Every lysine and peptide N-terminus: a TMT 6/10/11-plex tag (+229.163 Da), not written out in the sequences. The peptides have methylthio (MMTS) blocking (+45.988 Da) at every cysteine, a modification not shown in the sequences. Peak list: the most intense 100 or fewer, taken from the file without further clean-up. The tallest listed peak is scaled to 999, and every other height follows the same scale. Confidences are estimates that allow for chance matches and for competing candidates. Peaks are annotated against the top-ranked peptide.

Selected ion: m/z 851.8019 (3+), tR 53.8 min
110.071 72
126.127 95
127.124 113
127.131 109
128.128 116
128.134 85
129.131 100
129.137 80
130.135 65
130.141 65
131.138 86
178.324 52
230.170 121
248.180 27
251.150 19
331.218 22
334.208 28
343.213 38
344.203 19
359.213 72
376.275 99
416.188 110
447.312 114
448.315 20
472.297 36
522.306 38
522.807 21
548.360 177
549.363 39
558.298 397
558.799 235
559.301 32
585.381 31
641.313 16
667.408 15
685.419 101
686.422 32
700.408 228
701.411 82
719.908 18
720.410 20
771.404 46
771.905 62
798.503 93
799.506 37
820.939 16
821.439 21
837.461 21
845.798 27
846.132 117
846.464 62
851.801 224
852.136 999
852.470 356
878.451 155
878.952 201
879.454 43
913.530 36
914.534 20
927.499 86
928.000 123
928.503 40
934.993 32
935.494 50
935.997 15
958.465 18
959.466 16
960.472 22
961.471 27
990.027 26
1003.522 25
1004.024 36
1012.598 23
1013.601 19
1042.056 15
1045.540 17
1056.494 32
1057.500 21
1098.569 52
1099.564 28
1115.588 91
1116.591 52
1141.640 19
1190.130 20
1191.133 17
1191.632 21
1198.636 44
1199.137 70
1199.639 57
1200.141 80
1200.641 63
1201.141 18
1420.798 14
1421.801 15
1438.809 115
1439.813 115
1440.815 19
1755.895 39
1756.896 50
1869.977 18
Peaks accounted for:
- y1 +K, 376.275
- y2 +A, 447.312
- y3 +T, 548.360
- y4 +H, 685.419
- y4 2+, 343.213
- y5 +L, 798.503
- y6 +D, 913.530
- y7 +V, 1012.598
- y8 +E, 1141.640
- y11 +PTV, 1438.809
- y11 2+, 719.908
- y15 2+, 927.499
- b1 +E, 359.213
- b2 +I, 472.297
- b3 +L, 585.381
- b4 +D, 700.408
- b8, 1115.588
- b8 2+, 558.298
- b12 2+, 771.404
- b13 2+ +V, 820.939
- b14 +D, 1755.895
- b14 2+, 878.451
- b15 2+ +L, 934.993
- b16 2+ +H, 1003.522
- y4-H2O, 667.408
- y4-H2O 2+, 334.208
- y11-H2O, 1420.798
- b8-NH3, 1098.569
- b17-NH3 2+, 1045.540
- a1, 331.218
- precursor-H2O 3+, 845.798
- precursor-NH3 3+, 846.132
- precursor 3+, 851.801
- int(LH), 251.150
- int(DSRG), 416.188
- int(PTVEVD), 641.313
- immonium H, 110.071
- cleaved tag, 230.170
- reporter ion, 126.127
- reporter ion, 127.124
- reporter ion, 127.131
- reporter ion, 128.128
- reporter ion, 128.134
- reporter ion, 129.131
- reporter ion, 129.137
- reporter ion, 130.135
- reporter ion, 130.141
- reporter ion, 131.138
- y2 iso1, 448.315
- y3 iso1, 549.363
- b8 2+ iso1, 558.799
- b8 2+ iso2, 559.301
- y4 iso1, 686.422
- b4 iso1, 701.411
- y11 2+ iso1, 720.410
- b12 2+ iso1, 771.905
- y5 iso1, 799.506
- b13 2+ iso1, 821.439
- precursor-NH3 3+ iso1, 846.464
- b14 2+ iso1, 878.952
- b14 2+ iso2, 879.454
- y6 iso1, 914.534
- y15 2+ iso1, 928.000
- y15 2+ iso2, 928.503
- b15 2+ iso1, 935.494
- b15 2+ iso2, 935.997
- b16 2+ iso1, 1004.024
- y7 iso1, 1013.601
- b8-NH3 iso1, 1099.564
- b8 iso1, 1116.591
- y11-H2O iso1, 1421.801
- y11 iso1, 1439.813
- y11 iso2, 1440.815
- b14 iso1, 1756.896
Candidates, best first: {"EILDSRGN(+0.98)PTVEVDLHTAK": "very high"}
PTMs: deamidation on N8
Calculated monoisotopic mass: 2552.3852 Da
Error: -0.5 ppm
Explained intensity: 72%
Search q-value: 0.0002
Protein: Beta-enolase (Eno3, P21550)
Taxon: Mus musculus
Precursor neutral mass: 2552.384 Da

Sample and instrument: The biological material was derived from Mus musculus. Recorded for this sample: strain: C57BL/6J; material: quadriceps muscle; extract: TiO2 phosphopeptide enrichment (acetyl-lysine flow-through); sex: female; mixed groups: young, aged, aged + Corylin, pooled reference. Enzyme: trypsin. Instrument: Orbitrap Fusion Lumos.